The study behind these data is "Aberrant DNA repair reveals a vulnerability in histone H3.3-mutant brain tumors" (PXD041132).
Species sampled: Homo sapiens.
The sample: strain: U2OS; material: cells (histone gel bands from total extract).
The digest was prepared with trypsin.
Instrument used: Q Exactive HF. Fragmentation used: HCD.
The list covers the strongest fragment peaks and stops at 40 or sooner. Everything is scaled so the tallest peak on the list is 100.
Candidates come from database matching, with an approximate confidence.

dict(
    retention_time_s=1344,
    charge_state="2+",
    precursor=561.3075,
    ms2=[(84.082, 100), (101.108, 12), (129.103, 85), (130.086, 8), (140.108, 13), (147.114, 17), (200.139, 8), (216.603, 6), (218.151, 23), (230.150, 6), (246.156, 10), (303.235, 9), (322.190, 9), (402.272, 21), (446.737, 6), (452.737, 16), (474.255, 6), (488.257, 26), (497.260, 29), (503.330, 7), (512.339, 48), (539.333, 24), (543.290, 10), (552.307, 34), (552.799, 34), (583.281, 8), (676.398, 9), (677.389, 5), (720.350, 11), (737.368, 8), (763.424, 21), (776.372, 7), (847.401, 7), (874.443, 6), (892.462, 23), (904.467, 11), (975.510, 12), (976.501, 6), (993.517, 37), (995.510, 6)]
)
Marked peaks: 84.082 = immonium K-NH3, 101.108 = a_1, 129.103 = y_1-H2O, 130.086 = y_1-NH3, 147.114 = y_1, 200.139 = y_2-H2O, 218.151 = y_2, 230.150 = b_2, 322.190 = internal HK[+56.0262], 402.272 = y_3, 446.737 = y_7²⁺, 452.737 = b_7²⁺, 488.257 = b_8²⁺, 497.260 = y_8²⁺, 539.333 = y_4, 552.307 = precursor-H2O²⁺, 552.799 = precursor-NH3²⁺, 583.281 = b_5, 676.398 = y_5, 720.350 = b_6, 763.424 = y_6, 892.462 = y_7, 904.467 = b_7, 975.510 = b_8, 976.501 = y_8-NH3, 993.517 = y_8
Interpretation: KTESHHK[+56.0262]AK [90%]
Modified residues: propionylation on K7
Molecular formula: C48H80N16O15
Monoisotopic mass: 1120.5989 Da
Precursor error: +1.4 ppm
Explained intensity: 80%
Bonds covered: 8 of 8
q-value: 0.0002